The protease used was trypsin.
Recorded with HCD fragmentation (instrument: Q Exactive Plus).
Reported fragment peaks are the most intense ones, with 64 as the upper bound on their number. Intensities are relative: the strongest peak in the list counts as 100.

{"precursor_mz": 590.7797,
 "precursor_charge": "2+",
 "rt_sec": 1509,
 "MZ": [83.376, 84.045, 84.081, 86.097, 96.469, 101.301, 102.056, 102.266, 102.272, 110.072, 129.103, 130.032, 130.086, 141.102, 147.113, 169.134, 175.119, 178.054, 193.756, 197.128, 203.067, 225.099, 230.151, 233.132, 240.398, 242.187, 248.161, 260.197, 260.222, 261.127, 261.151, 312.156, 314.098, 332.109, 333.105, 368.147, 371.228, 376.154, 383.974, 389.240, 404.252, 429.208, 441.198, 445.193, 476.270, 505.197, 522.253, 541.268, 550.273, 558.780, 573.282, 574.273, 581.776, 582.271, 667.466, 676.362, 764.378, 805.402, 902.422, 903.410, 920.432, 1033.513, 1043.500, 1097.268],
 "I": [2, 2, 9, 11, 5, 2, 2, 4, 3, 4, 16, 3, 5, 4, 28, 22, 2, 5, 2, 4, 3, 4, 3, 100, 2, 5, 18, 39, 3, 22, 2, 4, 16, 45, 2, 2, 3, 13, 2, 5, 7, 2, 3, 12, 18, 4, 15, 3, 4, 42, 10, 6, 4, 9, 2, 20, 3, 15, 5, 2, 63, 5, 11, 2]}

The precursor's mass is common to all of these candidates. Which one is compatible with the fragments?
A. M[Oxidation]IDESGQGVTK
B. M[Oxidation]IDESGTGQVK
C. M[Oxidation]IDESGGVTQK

Option A: M[Oxidation]IDESGQGVTK. The counts of b and y ions that match are 10 for A, 8 for B and 8 for C.

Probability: 0.99
What each peak is:
- 233.13: a2
- 920.43: y9
- 332.11: internal-DES
- 558.78: precursor-CH4SO²⁺
- 147.11: y1
- 261.13: b2
- 676.36: y7
- 248.16: y2
- 129.10: y1-H2O
- 314.10: internal-DES-H2O
- 805.40: y8
- 376.15: b3
- 445.19: internal-IDES
- 86.10: L/I immonium
- 582.27: precursor-NH3²⁺
- 84.08: K-NH3 immonium
- 404.25: y4
- 130.09: y1-NH3
- 902.42: y9-H2O
- 1033.51: y10
- 312.16: b3-CH4SO
- 197.13: b2-CH4SO
- 505.20: b4
- 581.78: precursor-H2O²⁺
- 230.15: y2-H2O
- 441.20: b4-CH4SO
- 903.41: y9-NH3
- 102.06: E immonium
- 84.05: E-H2O immonium